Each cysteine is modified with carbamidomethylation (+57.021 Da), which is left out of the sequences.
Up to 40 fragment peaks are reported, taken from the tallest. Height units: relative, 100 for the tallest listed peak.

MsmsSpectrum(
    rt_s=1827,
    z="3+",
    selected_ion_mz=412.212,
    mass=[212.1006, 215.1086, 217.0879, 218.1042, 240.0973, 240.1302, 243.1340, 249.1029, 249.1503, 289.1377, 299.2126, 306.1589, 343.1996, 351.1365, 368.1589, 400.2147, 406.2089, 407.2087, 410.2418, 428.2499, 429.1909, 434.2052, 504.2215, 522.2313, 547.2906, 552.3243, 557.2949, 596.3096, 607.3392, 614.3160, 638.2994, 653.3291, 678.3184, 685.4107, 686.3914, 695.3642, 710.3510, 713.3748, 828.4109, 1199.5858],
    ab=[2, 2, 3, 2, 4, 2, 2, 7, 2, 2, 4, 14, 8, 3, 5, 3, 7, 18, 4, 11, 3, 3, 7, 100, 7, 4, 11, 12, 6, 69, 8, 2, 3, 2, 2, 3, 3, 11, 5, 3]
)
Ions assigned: y2 at 306.16 | y3 at 407.21 | y4 at 522.23 | y6 at 678.32 | b3 at 299.21 | b4 at 428.25 | b5 at 557.29 | b6 at 614.32 | b7 at 713.37 | b8 at 828.41 | y2-NH3 at 289.14 | y4-H2O at 504.22 | b4-H2O at 410.24 | b6-H2O at 596.31 | b7-H2O at 695.36 | precursor-H2O 3+ at 406.21 | internal LE at 243.13
Sequences that fit:
#1 KGLEEGVDTMR, strong, 90%
Modifications: none; Formula: C50H87N15O19S; Share of listed intensity explained: 77%; Cleavages seen: 7 of 10; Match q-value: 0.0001; Protein match: VWFA domain-containing protein (LOC110501989, A0A8C7W8L1); Residues: 1006-1016; Species: Oncorhynchus mykiss; Measured neutral mass: 1233.614 Da; Order not fixed by the main ion series: K1-L3, M10-R11

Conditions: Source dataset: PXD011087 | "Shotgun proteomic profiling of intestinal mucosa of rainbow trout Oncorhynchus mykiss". The sample analysed here came from Oncorhynchus mykiss. Experimental condition: material: posterior intestinal mucosa; treatment: mock exposure (sterile tryptic soya broth); time: 3 days post exposure; extract: FASP tryptic digest. The protease used was trypsin. Spectrometer: TripleTOF 5600.